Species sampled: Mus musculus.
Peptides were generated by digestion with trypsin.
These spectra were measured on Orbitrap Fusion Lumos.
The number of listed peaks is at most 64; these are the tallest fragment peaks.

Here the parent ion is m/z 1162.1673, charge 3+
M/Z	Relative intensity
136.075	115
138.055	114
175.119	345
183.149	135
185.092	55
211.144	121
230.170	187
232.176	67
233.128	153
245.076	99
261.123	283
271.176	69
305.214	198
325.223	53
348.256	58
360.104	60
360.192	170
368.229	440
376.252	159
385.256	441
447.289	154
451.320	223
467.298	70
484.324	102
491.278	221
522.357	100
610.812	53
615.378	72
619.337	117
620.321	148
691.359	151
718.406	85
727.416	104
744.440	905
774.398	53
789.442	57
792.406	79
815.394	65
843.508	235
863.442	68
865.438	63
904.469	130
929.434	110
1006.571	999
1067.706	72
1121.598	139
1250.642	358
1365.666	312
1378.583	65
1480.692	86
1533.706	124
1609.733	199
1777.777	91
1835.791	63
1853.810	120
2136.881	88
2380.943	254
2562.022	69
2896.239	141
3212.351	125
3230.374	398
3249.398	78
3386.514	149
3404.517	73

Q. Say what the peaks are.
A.
* 136.075 = immonium Y
* 175.119 = y1
* 183.149 = internal PL-CO
* 211.144 = internal PL
* 233.128 = internal PY-CO
* 245.076 = internal DE
* 261.123 = internal PY
* 271.176 = y2-NH3
* 305.214 = cleaved tag
* 348.256 = a1
* 360.104 = internal DED
* 360.192 = internal YVP
* 368.229 = y3-NH3
* 376.252 = b1
* 385.256 = y3
* 467.298 = y4-NH3
* 484.324 = y4
* 491.278 = b2
* 610.812 = b10++
* 620.321 = b3
* 691.359 = b4
* 727.416 = y6-NH3
* 744.440 = y6
* 774.398 = b5-H2O
* 792.406 = b5
* 843.508 = y7
* 863.442 = b6
* 1006.571 = y8
* 1121.598 = y9
* 1250.642 = y10
* 1365.666 = y11
* 1480.692 = y12
* 1533.706 = b13-H3PO4
* 1609.733 = y13
* 1777.777 = b15-H3PO4
* 1835.791 = y15-H2O
* 1853.810 = y15
* 2136.881 = b18-H3PO4
* 2380.943 = b20-H3PO4
* 2896.239 = y26-H3PO4

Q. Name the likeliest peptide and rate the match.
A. (tmtpro)-ADEATAGGSRS(ph)EDEDEDDEDYVPYVPLR (confidence 0.90); or (tmtpro)-ADEATAGGS(ph)RSEDEDEDDEDYVPYVPLR (confidence 0.10)
Too few site-determining ions to place the modification firmly.

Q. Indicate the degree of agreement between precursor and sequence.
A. m/z calculated: 1162.1673. Resulting error: 0.0 ppm.